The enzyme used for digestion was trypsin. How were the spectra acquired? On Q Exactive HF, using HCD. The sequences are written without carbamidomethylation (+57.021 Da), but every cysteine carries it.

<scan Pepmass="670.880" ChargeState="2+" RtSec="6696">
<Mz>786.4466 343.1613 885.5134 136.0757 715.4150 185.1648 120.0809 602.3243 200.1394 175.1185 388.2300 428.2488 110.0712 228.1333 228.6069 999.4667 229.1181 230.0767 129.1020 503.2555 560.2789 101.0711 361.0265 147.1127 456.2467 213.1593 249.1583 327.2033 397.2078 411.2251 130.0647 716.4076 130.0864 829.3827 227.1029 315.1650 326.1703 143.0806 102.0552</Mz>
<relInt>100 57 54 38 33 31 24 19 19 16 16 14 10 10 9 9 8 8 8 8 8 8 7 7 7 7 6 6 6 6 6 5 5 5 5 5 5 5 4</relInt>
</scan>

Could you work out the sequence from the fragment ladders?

The neutral mass is 1339.745 Da for the 2+ precursor at m/z 670.880.

y-ion series, C-terminus onward, starting at 19.018 (water plus a proton):
y1 175.1185: +156.1007 = R
y3 388.2300: +213.1115 = a gap that could be G + R, or N + V
y4 503.2555: +115.0255 = D
y5 602.3243: +99.0688 = V
y6 715.4150: +113.0907 = L/I
y7 786.4466: +71.0316 = A
y8 885.5134: +99.0668 = V
From: last y ion; to: whole peptide (MH+); difference: 455.24 = a stretch that the mass alone does not identify

b series read N-terminus first; origin at a proton (1.007):
b2 229.1181: +228.1108 = a gap that could be D + L/I, or E + V, or M + P
b3 343.1613: +114.0432 = N
b4 456.2467: +113.0854 = L/I

Combined: [228.1108]NLVALVD[213.1115]R. These steps give only the mass of each gap. L stands for leucine or isoleucine, which have the same mass.

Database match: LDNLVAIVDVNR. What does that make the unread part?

The gap of 228.1108 is LD, calculated 228.111.
The gap of 213.1115 is VN, calculated 213.111.
The peptide's calculated mass is 1339.746 Da.

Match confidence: 99%
Marked peaks:
y1	175.12
LV-CO internal	185.16
NL-CO internal	200.14
LV internal	213.16
NL internal	228.13
b2	229.12
DN internal	230.08
a3	315.17
NLV internal	327.20
b3	343.16
y3	388.23
a4	428.25
b4	456.25
y4	503.26
y5	602.32
y6	715.42
y7	786.45
y8	885.51